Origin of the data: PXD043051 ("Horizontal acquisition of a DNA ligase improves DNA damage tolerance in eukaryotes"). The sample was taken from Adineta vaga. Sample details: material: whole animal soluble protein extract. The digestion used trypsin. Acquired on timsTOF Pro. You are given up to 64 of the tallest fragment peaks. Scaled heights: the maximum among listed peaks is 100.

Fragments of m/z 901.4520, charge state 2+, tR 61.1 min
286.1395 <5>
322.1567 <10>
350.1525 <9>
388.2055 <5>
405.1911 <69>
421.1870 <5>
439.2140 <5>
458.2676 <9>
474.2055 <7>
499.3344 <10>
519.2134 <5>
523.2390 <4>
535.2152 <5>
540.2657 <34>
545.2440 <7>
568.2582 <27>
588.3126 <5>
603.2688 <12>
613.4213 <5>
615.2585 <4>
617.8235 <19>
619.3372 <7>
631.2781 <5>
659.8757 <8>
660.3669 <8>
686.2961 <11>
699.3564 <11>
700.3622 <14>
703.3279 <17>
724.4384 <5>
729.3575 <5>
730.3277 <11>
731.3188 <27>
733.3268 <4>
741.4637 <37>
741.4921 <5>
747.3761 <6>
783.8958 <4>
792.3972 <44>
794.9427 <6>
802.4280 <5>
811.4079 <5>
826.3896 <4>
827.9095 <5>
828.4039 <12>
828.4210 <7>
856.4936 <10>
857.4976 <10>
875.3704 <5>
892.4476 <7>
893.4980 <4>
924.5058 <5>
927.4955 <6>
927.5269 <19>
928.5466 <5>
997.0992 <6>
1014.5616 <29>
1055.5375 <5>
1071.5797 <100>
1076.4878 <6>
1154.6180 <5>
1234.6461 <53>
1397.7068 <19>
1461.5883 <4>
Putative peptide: FAWYYGSADELRPVK
Confidence: 99%
Formula: C86H120N20O23; Monoisotopic mass: 1800.8835 Da; Precursor mass error: +3.3 ppm; Intensity explained: 69%; Cleavages seen: 12 of 14; Neutral mass: 1800.889 Da; Residues the ladder does not order: E10-L11, P13-V14
Peak labels: y4 499.3344, y6 741.4637, y7 856.4936, y8 927.5269, y9 1014.5616, y10 1071.5797, y11 1234.6461, y11(2+) 617.8235, y12 1397.7068, y12(2+) 699.3564, y13(2+) 792.3972, y14(2+) 827.9095, b3 405.1911, b4 568.2582, b5 731.3188, b7 875.3704, b12(2+) 730.3277, b14(2+) 828.4039, y6-NH3 724.4384, y13-NH3(2+) 783.8958, a5 703.3279, p-H2O(2+) 892.4476, internal WY-CO 322.1567, internal WY 350.1525, internal AWY 421.1870, y7 M+1 857.4976